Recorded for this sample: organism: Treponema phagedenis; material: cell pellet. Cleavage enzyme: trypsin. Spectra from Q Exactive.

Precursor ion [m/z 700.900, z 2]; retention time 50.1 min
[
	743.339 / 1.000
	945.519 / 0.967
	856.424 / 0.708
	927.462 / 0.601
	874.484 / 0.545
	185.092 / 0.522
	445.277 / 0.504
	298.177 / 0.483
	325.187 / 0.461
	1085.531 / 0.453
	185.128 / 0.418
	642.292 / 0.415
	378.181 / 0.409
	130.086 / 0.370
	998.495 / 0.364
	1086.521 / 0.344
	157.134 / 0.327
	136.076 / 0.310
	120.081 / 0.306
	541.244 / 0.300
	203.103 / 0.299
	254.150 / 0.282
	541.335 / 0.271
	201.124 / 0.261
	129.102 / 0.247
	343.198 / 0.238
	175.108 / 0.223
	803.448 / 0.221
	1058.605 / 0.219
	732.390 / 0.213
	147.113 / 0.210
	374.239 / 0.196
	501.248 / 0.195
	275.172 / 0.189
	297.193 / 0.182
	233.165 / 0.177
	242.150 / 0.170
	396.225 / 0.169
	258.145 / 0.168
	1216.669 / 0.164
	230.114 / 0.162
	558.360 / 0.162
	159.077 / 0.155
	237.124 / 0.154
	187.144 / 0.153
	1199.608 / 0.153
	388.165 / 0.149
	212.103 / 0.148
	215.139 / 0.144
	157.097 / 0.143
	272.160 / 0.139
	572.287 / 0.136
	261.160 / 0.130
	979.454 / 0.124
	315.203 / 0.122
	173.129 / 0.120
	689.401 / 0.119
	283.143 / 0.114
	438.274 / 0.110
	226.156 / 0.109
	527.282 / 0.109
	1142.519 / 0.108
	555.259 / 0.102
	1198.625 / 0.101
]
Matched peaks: 129.10 y_1-H2O | 130.09 y_1-NH3 | 147.11 y_1 | 157.13 a_2 | 185.13 b_2 | 212.10 int. AGT-H2O | 230.11 int. AGT | 242.15 b_3 | 254.15 int. GTI-H2O | 258.15 y_2-NH3 | 272.16 int. GTI | 275.17 y_2 | 315.20 a_4 | 325.19 b_4-H2O | 343.20 b_4 | 374.24 y_3 | 388.17 int. AANM | 438.27 b_5-H2O | 445.28 y_4 | 541.34 y_5-NH3 | 558.36 y_5 | 689.40 y_6 | 803.45 y_7 | 874.48 y_8 | 945.52 y_9 | 1058.61 y_10 | 1216.67 y_12
Best match: LAGTIAANMIAVQK (prob. 0.99)
Mods: none; Monoisotopic mass: 1399.7857 Da; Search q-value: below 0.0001; Protein match: dihydropteroate synthase (folP-B, A0A0B7GYE8)